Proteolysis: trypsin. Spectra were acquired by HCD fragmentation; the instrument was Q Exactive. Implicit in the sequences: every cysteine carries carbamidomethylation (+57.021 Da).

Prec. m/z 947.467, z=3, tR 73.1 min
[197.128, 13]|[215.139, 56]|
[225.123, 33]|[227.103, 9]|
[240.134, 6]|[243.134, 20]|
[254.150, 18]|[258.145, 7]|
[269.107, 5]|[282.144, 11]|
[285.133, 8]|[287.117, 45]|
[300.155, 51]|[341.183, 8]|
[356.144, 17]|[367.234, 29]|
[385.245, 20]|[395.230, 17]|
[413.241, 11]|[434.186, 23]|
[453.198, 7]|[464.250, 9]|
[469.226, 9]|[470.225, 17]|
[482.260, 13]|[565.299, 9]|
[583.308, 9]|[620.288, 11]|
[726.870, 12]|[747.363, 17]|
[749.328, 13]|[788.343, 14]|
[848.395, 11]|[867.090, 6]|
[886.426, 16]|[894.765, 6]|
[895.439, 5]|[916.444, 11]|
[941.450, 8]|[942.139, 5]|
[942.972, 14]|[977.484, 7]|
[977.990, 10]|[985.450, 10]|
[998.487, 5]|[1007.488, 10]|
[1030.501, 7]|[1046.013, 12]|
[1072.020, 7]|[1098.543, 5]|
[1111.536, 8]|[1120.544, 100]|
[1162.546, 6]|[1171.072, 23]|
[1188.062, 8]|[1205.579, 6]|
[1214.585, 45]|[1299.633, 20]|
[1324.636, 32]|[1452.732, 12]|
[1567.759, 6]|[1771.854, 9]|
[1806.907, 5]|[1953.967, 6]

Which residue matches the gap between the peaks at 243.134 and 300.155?
Spacing 57.021 -> glycine (G), residue mass 57.021.

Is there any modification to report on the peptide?
Modifications to report: none.

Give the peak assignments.
287.12,y2
434.19,y3
620.29,y5
749.33,y6
848.40,y7
985.45,y8
1098.54,y9
1324.64,y11
1452.73,y12
726.87,y12++
1567.76,y13
1771.85,y15
886.43,y15++
942.97,y16++
1007.49,y17++
1072.02,y18++
1120.54,y19++
1171.07,y20++
1214.59,y21++
1299.63,y23++
243.13,b2
300.16,b3
413.24,b4
269.11,y2-H2O
998.49,y17-H2O++
1111.54,y19-H2O++
1162.55,y20-NH3++
1205.58,y21-H2O++
225.12,b2-H2O
282.14,b3-H2O
395.23,b4-H2O
482.26,b5-H2O
583.31,b6-H2O
215.14,a2
385.25,a4
227.10,internal PE
240.13,internal GLS-H2O
258.15,internal GLS
285.13,internal FH
341.18,internal DKP
356.14,internal PEE
469.23,internal PEEL
470.23,internal DKPE

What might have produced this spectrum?
ELGLSTPEELGFDKPELHVESVFHM
Confidence: 99%

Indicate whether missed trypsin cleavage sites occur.
None present.

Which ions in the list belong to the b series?
b2, b3 and b4.

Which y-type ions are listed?
y2, y3, y5, y6, y7, y8, y9, y11, y12, y13, y15, y16, y17, y18, y19, y20, y21 and y23.